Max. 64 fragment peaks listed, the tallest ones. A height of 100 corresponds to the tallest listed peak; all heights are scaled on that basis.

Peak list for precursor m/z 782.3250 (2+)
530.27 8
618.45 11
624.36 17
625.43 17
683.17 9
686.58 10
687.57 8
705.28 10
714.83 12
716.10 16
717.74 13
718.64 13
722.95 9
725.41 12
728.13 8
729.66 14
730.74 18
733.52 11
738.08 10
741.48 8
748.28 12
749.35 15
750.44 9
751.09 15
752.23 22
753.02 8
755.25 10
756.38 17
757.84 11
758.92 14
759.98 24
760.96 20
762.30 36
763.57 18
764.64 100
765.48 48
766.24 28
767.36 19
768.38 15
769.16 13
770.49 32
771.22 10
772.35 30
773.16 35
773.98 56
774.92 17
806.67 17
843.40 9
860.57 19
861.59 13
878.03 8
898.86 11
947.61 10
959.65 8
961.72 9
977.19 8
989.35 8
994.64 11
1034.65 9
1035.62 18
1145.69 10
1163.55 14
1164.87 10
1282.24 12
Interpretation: DTALESSPDSSSHGSS
Assignment confidence: 90%
Close rivals: none in contention
Modifications: none
Elemental formula: C60H94N18O31
Monoisotopic mass: 1562.6332 Da
Share of listed intensity explained: 5%
Bonds covered: 2 of 15
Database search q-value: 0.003
Protein match: Zeta toxin domain-containing protein (SELMODRAFT_231175, D8RBN9)
Neutral mass: 1562.635 Da
Fragment annotation:
530.27 8 b5
618.45 11 unknown
624.36 17 unknown
625.43 17 unknown
683.17 9 unknown
686.58 10 unknown
687.57 8 unknown
705.28 10 unknown
714.83 12 unknown
716.10 16 unknown
717.74 13 unknown
718.64 13 unknown
722.95 9 unknown
725.41 12 unknown
728.13 8 unknown
729.66 14 unknown
730.74 18 unknown
733.52 11 unknown
738.08 10 unknown
741.48 8 unknown
748.28 12 unknown
749.35 15 unknown
750.44 9 unknown
751.09 15 unknown
752.23 22 unknown
753.02 8 unknown
755.25 10 unknown
756.38 17 unknown
757.84 11 unknown
758.92 14 unknown
759.98 24 unknown
760.96 20 unknown
762.30 36 unknown
763.57 18 unknown
764.64 100 unknown
765.48 48 unknown
766.24 28 unknown
767.36 19 unknown
768.38 15 unknown
769.16 13 unknown
770.49 32 unknown
771.22 10 unknown
772.35 30 unknown
773.16 35 precursor-H2O++
773.98 56 unknown
774.92 17 unknown
806.67 17 unknown
843.40 9 unknown
860.57 19 unknown
861.59 13 unknown
878.03 8 unknown
898.86 11 unknown
947.61 10 unknown
959.65 8 unknown
961.72 9 unknown
977.19 8 unknown
989.35 8 unknown
994.64 11 unknown
1034.65 9 unknown
1035.62 18 unknown
1145.69 10 unknown
1163.55 14 y12
1164.87 10 unknown
1282.24 12 unknown

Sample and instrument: Sample organism: Selaginella moellendorffii. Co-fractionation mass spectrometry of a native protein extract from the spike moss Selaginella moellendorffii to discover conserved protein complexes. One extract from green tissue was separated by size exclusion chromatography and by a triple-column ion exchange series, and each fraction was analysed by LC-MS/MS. Experimental condition: run type: fraction series; material: green tissue; extract: native protein extract, size exclusion chromatography; fraction: SEC fraction 23. Peptides were produced with trypsin as the protease. Acquisition instrument: Orbitrap Fusion Lumos. Low-resolution MS/MS; allow 0.5 m/z on fragment masses.